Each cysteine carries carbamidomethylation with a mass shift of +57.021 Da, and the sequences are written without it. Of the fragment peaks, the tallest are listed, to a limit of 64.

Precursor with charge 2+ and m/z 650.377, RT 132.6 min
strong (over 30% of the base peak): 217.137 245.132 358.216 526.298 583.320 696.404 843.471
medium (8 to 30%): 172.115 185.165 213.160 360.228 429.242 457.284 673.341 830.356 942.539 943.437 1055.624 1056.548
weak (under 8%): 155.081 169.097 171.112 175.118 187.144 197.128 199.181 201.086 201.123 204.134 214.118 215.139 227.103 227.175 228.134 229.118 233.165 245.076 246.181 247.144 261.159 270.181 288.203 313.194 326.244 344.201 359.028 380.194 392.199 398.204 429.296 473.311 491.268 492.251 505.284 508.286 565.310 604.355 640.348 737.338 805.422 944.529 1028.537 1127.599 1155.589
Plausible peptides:
1. MILVFLGPPGAGK (0.99)
PTMs: none; Theoretical neutral mass: 1298.7421 Da; Cleavages seen: 8 of 12; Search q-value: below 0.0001; Neutral mass: 1298.739 Da
Assignments: 155.08: int(GP); 171.11: int(LG); 185.17: int(LV-CO); 199.18: int(IL-CO); 204.13: y(2)+; 213.16: int(LV); 217.14: a(2)+; 227.18: int(IL); 233.17: int(FL-CO); 245.13: b(2)+; 247.14: int(VF); 261.16: int(FL); 326.24: int(ILV); 358.22: b(3)+; 360.23: int(LVF); 380.19: int(PPGAG); 429.24: y(5)+; 457.28: b(4)+; 473.31: int(ILVF); 526.30: y(6)+; 583.32: y(7)+; 604.36: b(5)+; 696.40: y(8)+; 843.47: y(9)+; 942.54: y(10)+; 1055.62: y(11)+

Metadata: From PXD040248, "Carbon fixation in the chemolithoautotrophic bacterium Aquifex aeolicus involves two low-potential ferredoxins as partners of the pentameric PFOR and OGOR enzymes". The sample derives from Aquifex aeolicus. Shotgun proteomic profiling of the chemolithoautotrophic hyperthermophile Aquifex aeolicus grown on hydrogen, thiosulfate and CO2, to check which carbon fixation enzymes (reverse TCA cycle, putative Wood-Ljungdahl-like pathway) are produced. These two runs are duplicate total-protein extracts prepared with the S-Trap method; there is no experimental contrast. Conditions of this sample: strain: VF5; material: cells; medium: SME mineral medium with thiosulfate under H2/CO2; time: late exponential phase; extract: total protein extract (5% SDS), S-Trap digestion. Digestion enzyme: trypsin. Data were collected with HCD fragmentation on Q Exactive.